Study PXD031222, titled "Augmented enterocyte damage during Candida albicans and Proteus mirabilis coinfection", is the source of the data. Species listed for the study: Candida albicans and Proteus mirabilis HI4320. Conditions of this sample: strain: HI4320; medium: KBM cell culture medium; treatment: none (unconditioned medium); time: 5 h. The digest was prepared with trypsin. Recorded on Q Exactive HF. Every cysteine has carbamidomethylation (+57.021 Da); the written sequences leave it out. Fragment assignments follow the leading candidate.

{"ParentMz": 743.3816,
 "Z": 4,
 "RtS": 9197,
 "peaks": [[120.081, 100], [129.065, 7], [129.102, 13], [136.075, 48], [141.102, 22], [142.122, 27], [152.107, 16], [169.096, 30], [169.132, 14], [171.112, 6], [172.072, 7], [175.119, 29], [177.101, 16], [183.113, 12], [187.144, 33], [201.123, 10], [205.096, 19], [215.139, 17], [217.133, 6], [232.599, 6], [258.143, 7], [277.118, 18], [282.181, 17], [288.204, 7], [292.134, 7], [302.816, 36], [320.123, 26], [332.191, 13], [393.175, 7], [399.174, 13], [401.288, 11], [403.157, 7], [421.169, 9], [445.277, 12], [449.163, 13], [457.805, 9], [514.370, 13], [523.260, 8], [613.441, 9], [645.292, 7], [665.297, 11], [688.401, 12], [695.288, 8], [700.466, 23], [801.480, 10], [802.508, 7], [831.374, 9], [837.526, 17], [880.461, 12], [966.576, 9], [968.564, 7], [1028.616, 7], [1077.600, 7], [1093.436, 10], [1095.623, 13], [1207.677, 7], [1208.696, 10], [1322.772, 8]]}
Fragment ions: {"y1": 175.119, "y2": 288.204, "y3": 401.288, "y4": 514.370, "y5": 613.441, "y6": 700.466, "y7": 837.526, "y8": 966.576, "y9": 1095.623, "y10": 1208.696, "y16++": 880.461, "b2": 215.139, "y9-H2O": 1077.600, "b6-NH3": 645.292, "a2": 187.144, "IG internal": 171.112, "NG internal": 172.072, "GF-CO internal": 177.101, "GF internal": 205.096, "FE internal": 277.118, "immonium F": 120.081, "immonium Y": 136.075}
Interpretation: LTNGFEVSSYIGGEGHNLQ[Deamidated]EHSVILIR
Match confidence: 0.75
Other possibilities: LTNGFEVSSYIGGEGHN[Deamidated]LQEHSVILIR [0.10]
The doubt is over which residue is modified.
Protein: Small ribosomal subunit protein uS12 (rpsL, B4EYV9); Protein positions: 57-83; Protein's organism: Proteus mirabilis; Neutral mass: 2969.497 Da